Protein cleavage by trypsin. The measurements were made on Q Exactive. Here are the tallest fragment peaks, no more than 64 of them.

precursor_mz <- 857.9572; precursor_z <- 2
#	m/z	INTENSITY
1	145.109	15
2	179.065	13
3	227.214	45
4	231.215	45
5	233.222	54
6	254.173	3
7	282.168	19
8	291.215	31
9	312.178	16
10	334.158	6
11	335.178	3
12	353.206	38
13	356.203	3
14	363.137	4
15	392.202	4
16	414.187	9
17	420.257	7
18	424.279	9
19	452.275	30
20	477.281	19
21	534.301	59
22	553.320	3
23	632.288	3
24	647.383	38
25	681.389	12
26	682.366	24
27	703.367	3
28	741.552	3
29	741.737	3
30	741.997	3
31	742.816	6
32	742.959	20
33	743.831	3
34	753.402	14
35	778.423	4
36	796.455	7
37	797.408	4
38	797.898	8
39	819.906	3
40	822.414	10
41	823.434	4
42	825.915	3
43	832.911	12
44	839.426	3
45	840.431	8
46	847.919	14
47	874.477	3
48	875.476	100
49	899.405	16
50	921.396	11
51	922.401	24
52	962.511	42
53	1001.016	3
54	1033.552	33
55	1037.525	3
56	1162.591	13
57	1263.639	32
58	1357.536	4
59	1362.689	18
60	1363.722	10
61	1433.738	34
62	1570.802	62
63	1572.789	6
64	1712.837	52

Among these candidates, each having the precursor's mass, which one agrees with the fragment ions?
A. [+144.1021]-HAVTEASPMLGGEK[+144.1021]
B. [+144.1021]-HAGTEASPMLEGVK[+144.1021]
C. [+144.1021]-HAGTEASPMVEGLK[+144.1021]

Option A, [+144.1021]-HAVTEASPMLGGEK[+144.1021].

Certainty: 99%
Identified fragments:
875.48 y7
534.30 y4
962.51 y8
647.38 y5
353.21 b2
1433.74 y13
1033.55 y9
1263.64 y11
291.22 y1
452.28 b3
682.37 b5
282.17 b1
477.28 y3
1362.69 y12
145.11 intact tag
753.40 b6
1162.59 y10
822.41 b7-H2O
424.28 a3
840.43 b7
420.26 y2
778.42 y6
254.17 a1
553.32 b4